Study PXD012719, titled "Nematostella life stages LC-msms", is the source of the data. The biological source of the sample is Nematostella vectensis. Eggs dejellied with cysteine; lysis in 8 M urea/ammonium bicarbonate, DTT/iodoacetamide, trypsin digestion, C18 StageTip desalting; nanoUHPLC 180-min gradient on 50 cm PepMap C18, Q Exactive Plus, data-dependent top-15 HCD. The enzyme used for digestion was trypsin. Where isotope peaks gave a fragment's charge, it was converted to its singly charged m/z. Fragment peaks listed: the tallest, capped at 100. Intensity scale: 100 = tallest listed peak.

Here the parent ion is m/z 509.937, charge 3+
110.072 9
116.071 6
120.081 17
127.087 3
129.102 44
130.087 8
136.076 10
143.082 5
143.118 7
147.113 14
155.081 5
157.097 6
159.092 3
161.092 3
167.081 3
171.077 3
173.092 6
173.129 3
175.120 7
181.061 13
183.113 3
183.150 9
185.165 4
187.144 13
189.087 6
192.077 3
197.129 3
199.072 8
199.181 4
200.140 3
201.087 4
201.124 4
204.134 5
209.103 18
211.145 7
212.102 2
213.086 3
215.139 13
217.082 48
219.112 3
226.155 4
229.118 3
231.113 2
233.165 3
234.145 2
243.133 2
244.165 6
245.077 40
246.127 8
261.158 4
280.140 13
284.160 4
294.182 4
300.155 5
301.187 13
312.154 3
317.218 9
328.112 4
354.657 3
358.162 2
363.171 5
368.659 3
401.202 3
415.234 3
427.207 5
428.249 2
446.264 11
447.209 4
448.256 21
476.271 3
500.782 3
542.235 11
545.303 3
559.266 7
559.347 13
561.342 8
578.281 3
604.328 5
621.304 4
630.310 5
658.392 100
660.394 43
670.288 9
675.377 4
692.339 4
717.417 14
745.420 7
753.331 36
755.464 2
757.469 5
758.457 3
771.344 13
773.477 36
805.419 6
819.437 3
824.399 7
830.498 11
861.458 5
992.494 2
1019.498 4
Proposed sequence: AHAFDQTVPLFGPK
P(correct): 99%
Mods: none | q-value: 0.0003 | Observed mass: 1526.789 Da | Order not fixed by the main ion series: A1-H2
Ions assigned: 110.072 (immonium H), 120.081 (immonium F), 129.102 (y1-H2O), 130.087 (y1-NH3), 147.113 (y1), 209.103 (b2), 226.155 (y2-H2O), 244.165 (y2), 280.140 (b3), 284.160 (y3-NH3), 301.187 (y3), 415.234 (int(PLFG)), 427.207 (b4), 448.256 (y4), 542.235 (b5), 561.342 (y5), 658.392 (y6), 670.288 (b6), 753.331 (b7-H2O), 771.344 (b7)